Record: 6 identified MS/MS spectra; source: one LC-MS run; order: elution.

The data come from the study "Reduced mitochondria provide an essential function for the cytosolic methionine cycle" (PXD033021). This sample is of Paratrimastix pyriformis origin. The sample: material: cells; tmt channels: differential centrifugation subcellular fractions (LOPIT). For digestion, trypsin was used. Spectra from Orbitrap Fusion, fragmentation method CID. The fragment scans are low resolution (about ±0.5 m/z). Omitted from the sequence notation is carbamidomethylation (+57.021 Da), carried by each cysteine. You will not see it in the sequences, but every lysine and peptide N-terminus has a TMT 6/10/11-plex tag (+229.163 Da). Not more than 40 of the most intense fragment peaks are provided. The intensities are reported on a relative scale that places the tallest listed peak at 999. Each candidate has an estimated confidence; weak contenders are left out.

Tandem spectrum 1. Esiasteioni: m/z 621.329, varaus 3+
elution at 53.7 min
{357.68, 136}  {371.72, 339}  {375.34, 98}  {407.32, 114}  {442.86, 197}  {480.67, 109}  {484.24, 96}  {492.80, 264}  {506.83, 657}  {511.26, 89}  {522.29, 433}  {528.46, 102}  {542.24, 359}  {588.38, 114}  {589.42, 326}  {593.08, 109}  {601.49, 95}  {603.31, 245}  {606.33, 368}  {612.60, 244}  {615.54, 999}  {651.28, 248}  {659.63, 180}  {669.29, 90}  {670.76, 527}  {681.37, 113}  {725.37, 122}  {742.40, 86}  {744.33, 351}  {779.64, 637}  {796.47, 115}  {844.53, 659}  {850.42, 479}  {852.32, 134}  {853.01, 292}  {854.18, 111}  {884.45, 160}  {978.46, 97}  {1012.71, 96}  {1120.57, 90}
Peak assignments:
ion	m/z
y3	375.34
y4	522.29
y5	651.28
y7	850.42
y8	978.46
y10	1120.57
b4	742.40
b4(2+)	371.72
b5(2+)	407.32
b6	884.45
b6(2+)	442.86
b7	1012.71
b7(2+)	506.83
b8(2+)	542.24
b9(2+)	606.33
b10(2+)	670.76
b11(2+)	744.33
b13(2+)	844.53
b4-NH3	725.37
b5-NH3	796.47
p-H2O(3+)	615.54
Ranking:
1) RQVEAAQAQEFAER, probability 0.99
Chemical formula: C76[13C]4H129N24[15N]O26
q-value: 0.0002
Taxon: Paratrimastix pyriformis

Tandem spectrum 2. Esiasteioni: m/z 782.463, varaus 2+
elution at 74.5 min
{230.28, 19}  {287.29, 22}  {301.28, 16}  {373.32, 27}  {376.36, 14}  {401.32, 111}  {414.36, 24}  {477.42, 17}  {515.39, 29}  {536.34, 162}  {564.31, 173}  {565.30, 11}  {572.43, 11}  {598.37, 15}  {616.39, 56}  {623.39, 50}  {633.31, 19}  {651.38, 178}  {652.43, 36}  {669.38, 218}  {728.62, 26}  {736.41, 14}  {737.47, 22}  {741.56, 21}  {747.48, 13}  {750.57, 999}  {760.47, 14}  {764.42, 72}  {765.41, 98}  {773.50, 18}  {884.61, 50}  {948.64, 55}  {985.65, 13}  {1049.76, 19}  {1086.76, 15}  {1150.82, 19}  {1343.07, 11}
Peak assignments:
ion	m/z
y1	376.36
y2	477.42
y6	948.64
b1	301.28
b2	414.36
b3	515.39
b4	616.39
y9-H2O(2+)	623.39
Ranking:
1) ALTTPQM(+15.99)VTK, probability 0.90
Chemical formula: C63[13C]8H124N14[15N]2O20S
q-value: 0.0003
Taxon: Paratrimastix pyriformis

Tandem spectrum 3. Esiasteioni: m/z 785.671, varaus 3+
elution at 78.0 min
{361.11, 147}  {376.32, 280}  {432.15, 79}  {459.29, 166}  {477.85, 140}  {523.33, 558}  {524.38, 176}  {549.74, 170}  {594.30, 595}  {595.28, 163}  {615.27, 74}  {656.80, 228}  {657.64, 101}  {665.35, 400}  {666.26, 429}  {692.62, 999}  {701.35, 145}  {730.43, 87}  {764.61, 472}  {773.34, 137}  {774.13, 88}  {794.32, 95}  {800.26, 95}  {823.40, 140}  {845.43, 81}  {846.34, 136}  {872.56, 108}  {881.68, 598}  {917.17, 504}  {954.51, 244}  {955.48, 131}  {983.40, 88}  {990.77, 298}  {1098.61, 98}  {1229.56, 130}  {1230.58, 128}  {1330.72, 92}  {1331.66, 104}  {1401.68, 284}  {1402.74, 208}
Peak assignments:
ion	m/z
y1	376.32
y2	523.33
y3	594.30
y4	665.35
y5	794.32
y6	954.51
y6(2+)	477.85
b5	823.40
b6	983.40
b7(2+)	549.74
b8	1229.56
b8(2+)	615.27
b10	1401.68
b10(2+)	701.35
b13(2+)	881.68
b14(2+)	917.17
b15(2+)	990.77
b9-H2O(2+)	656.80
b10-H2O(2+)	692.62
b13-H2O(2+)	872.56
y2 iso1	524.38
y3 iso1	595.28
b10 iso1	1402.74
Ranking:
1) STCNMCDMTACEAAM(+15.99)K, probability 0.99
Chemical formula: C85[13C]8H157N23[15N]2O33S6
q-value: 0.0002
Taxon: Paratrimastix pyriformis

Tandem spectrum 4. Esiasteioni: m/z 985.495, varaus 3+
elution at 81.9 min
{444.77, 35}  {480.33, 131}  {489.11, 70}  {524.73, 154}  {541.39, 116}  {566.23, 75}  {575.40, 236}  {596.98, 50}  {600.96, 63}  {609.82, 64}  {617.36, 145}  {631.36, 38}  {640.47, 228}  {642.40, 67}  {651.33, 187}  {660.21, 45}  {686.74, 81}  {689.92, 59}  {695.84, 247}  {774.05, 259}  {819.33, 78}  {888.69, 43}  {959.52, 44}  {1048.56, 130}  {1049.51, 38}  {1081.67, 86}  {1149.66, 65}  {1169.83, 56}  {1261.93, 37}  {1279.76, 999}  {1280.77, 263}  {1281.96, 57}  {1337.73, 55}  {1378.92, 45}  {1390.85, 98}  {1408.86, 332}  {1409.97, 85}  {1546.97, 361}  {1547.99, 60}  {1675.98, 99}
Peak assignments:
ion	m/z
y9	1081.67
y9(2+)	541.39
y11	1279.76
y11(2+)	640.47
y12	1378.92
y12(2+)	689.92
y14	1546.97
y14(2+)	774.05
y19(3+)	660.21
b6	819.33
b9	1048.56
b10	1149.66
b10(2+)	575.40
b12	1337.73
b13	1408.86
b16	1675.98
y11-H2O	1261.93
b7-H2O	888.69
b8-H2O	959.52
b13-H2O(2+)	695.84
y5 or b4	617.36
b26(2+) or b13-H2O	1390.85
b9 iso1	1049.51
y11 iso1	1280.77
b13 iso1	1409.97
y14 iso1	1547.99
Ranking:
1) TQGTSDSAATSTAPAVPTPETHPLTMR, probability 0.90
Chemical formula: C121[13C]4H205N34[15N]O45S
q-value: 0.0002
Taxon: Paratrimastix pyriformis

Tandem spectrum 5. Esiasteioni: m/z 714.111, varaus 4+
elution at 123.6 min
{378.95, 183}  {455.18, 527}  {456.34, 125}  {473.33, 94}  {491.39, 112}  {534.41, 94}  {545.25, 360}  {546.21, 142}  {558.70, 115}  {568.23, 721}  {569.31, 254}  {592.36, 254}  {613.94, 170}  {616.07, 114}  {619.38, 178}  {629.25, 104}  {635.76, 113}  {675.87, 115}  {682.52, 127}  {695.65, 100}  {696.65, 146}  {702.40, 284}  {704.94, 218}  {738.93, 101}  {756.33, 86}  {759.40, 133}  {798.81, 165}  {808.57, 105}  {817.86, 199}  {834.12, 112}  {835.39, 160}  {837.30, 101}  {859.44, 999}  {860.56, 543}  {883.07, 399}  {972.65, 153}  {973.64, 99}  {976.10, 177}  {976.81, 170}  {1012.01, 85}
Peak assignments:
ion	m/z
y14(2+)	798.81
y16(2+)	883.07
y18(2+)	976.10
b4	756.33
b4(2+)	378.95
b7(2+)	545.25
b9(2+)	629.25
b11(2+)	759.40
b13(2+)	837.30
b15(2+)	976.81
b16(2+)	1012.01
b3 or y11(2+)	619.38
Ranking:
1) YLLHFGEPAPYVGYDALGDHFSR, probability 0.99
Chemical formula: C132[13C]4H190N31[15N]O36
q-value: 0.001
Taxon: Paratrimastix pyriformis

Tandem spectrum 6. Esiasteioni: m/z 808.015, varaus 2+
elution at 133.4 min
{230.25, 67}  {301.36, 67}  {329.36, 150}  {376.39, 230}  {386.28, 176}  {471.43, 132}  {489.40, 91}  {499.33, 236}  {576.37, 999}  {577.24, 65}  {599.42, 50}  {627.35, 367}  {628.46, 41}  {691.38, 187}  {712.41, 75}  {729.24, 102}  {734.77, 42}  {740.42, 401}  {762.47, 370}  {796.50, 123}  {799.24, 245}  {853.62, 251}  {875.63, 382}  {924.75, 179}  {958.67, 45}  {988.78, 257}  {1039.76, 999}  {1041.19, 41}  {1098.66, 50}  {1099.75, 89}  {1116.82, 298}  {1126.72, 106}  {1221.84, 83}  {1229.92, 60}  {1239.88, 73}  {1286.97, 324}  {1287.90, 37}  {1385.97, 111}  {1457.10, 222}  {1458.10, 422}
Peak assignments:
ion	m/z
y1	376.39
y2	489.40
y3	576.37
y4	691.38
y5	762.47
y6	875.63
y7	988.78
y8	1116.82
y9	1229.92
y10	1286.97
b1	329.36
b2	386.28
b3	499.33
b4	627.35
b5	740.42
b6	853.62
b7	924.75
b8	1039.76
b9	1126.72
b10	1239.88
y8-NH3	1099.75
b10-H2O	1221.84
a1	301.36
a4	599.42
a5	712.41
a3 or y2-H2O	471.43
p-H2O(2+)	799.24
y3 iso1	577.24
b4 iso1	628.46
y10 iso1	1287.90
Ranking:
1) VGIQIIADSLK, probability 0.99
Chemical formula: C68[13C]8H133N15[15N]2O20
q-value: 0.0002
Taxon: Paratrimastix pyriformis